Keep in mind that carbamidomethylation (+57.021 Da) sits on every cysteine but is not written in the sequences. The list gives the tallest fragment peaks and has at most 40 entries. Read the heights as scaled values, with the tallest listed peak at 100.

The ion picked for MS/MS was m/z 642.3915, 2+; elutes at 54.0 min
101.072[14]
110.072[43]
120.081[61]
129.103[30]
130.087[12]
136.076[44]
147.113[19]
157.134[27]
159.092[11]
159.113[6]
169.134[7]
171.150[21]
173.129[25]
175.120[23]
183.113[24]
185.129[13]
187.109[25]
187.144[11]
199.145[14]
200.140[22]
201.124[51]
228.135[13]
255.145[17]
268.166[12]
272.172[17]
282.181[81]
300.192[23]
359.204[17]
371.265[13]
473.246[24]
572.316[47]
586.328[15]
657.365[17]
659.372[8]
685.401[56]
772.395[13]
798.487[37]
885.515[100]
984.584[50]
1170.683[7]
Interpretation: LSVVSLLVNSPR
Confidence: 0.99
Modifications: none
Elemental formula: C57H102N16O17
Calculated mass: 1282.7609 Da
Precursor mass error: +5.9 ppm
Matched intensity: 62%
Bond coverage: 11 of 11
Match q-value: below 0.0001
Fragment matches: 159.113 is int SV-CO, 171.150 is int VV-CO, 173.129 is a2, 175.120 is y1, 183.113 is b2-H2O, 187.109 is int SV, 199.145 is int VV, 201.124 is b2, 255.145 is y2-NH3, 272.172 is y2, 282.181 is b3-H2O, 300.192 is b3, 359.204 is y3, 473.246 is y4, 572.316 is y5, 685.401 is y6, 798.487 is y7, 885.515 is y8, 984.584 is y9, 1170.683 is y11

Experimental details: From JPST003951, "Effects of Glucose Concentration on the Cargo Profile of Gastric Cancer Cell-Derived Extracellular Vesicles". Organism: Mus musculus. The sample: strain: GAN-KP gastric cancer cells; material: extracellular vesicles from conditioned medium. Proteins were proteolysed with trypsin. Instrument: Q Exactive.